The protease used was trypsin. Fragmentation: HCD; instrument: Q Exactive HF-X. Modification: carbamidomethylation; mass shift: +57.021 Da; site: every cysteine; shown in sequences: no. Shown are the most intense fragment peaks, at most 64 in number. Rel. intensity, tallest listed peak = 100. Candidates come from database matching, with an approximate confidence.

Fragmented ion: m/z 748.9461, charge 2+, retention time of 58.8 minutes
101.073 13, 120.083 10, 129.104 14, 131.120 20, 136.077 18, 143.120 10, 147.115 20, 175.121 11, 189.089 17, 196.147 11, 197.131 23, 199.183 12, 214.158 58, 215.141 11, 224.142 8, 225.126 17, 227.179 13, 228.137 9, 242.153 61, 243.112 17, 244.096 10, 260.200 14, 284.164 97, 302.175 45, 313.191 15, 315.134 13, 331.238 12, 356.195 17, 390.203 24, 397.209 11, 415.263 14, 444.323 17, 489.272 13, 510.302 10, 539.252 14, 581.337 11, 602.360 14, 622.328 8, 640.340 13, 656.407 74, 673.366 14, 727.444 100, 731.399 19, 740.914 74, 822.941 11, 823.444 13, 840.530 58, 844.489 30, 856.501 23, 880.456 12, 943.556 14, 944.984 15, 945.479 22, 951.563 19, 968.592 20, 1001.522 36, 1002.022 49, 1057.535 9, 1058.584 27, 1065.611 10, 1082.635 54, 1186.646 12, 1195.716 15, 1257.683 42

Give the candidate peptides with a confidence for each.
STLLNQIAPDLALK (confidence 0.99)

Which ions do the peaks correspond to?
| m/z | ion |
|---|---|
| 101.073 | Imm-Q |
| 129.104 | y1-H2O |
| 147.115 | y1 |
| 189.089 | b2 |
| 260.200 | y2 |
| 284.164 | b3-H2O |
| 302.175 | b3 |
| 331.238 | y3 |
| 356.195 | internal LNQ |
| 415.263 | b4 |
| 444.323 | y4 |
| 510.302 | internal PDLAL |
| 640.340 | b6-NH3 |
| 656.407 | y6 |
| 727.444 | y7 |
| 840.530 | y8 |
| 951.563 | y9-NH3 |
| 968.592 | y9 |
| 1065.611 | y10-NH3 |
| 1082.635 | y10 |
| 1195.716 | y11 |
Further peaks fit a co-eluting peptide: QIAQDVLELVGGEK, charge 2, m/z 749.92; its peaks: b2 242.153, b3 313.191, y4 390.203, y5 489.272, y6 602.360, y7 731.399, y8 844.489, y9 943.556, y10 1058.584, y11 1186.646, y12 1257.683